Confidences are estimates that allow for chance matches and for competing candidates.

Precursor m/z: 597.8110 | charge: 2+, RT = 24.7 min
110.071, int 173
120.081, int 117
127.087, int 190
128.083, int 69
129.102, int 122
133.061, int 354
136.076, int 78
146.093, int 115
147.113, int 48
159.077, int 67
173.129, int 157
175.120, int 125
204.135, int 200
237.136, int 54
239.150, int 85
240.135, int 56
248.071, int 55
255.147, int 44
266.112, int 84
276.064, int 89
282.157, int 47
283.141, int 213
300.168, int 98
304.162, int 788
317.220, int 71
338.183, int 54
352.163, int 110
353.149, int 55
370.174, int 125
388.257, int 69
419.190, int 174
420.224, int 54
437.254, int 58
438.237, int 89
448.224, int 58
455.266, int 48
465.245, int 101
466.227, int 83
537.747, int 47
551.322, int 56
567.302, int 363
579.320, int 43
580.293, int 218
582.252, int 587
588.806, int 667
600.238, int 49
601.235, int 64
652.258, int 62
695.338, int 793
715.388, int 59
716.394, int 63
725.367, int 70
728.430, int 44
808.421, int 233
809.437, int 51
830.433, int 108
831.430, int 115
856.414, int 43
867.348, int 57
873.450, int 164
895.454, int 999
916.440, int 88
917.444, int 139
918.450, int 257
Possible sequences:
1. QK(carb)SILYDER	85%
2. something else	15%
Mods: carbamylation on K2
Formula: C51H83N15O18
Precursor mass error: +2.8 ppm
Share of listed intensity explained: 51%
Taxon: Homo sapiens
Labelled peaks: y(7) = 895.454; y(5) = 695.338; y(2) = 304.162; prec-H2O^2+ = 588.806; y(4) = 582.252; y(6) = 808.421; b(2)-NH3 = 283.141; y(3) = 419.190; b(7)-H2O = 873.450; b(3)-NH3 = 370.174; y(1) = 175.120; b(2) = 300.168; immonium Y = 136.076; b(2)-H2O = 282.157

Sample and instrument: The sample derives from Homo sapiens. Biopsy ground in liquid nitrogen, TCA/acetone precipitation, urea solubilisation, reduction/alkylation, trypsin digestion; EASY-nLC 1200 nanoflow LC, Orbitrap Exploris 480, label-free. The sample: material: colon biopsy tissue; clinical group: severe ulcerative colitis; treatment: none (no infliximab history). Digestion protease: trypsin. Fragmentation: HCD; instrument: Orbitrap Exploris 480.